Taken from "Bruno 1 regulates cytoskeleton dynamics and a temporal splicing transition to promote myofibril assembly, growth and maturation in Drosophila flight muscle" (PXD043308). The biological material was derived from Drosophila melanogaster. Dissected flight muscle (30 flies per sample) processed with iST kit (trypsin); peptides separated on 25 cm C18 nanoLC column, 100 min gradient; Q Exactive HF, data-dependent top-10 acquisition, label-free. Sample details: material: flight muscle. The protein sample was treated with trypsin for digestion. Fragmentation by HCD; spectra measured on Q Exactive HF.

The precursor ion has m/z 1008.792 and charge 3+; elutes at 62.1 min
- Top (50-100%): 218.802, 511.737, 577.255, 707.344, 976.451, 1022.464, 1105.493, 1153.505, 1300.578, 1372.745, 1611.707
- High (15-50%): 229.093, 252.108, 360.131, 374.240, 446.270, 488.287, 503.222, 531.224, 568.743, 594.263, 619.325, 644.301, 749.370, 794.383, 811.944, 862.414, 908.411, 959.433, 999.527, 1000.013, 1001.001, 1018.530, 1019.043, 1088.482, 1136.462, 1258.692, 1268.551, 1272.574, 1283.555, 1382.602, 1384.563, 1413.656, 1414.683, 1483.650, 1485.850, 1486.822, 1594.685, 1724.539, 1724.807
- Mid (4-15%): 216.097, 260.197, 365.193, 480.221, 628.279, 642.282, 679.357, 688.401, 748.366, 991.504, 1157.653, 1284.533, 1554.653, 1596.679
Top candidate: GH[Carbamidomethyl]LDNISNNMFIGATNYENNEMNNIK, 45% or [Carbamidomethyl]-GHLDNISNNMFIGATNYENNEMNNIK, 30% or none of these, 25%
Ion assignments (best match): 216.097 [int(TN)], 229.093 [int(NN)], 252.108 [b(2)], 260.197 [y(2)], 360.131 [int(NNM)], 365.193 [b(3)], 374.240 [y(3)], 480.221 [b(4)], 488.287 [y(4)], 503.222 [b(9)-NH3++], 511.737 [b(9)++], 568.743 [b(10)-NH3++], 577.255 [b(10)++], 594.263 [b(5)], 619.325 [y(5)], 642.282 [b(11)-NH3++], 679.357 [a(6)], 707.344 [b(6)], 748.366 [y(6)], 794.383 [b(7)], 862.414 [y(7)], 959.433 [y(8)-NH3], 976.451 [y(8)], 1022.464 [b(9)], 1105.493 [y(9)], 1153.505 [b(10)], 1268.551 [y(10)], 1272.574 [a(11)], 1283.555 [b(11)-NH3], 1300.578 [b(11)], 1382.602 [y(11)], 1413.656 [b(12)], 1483.650 [y(12)], 1594.685 [y(14)-NH3], 1611.707 [y(14)]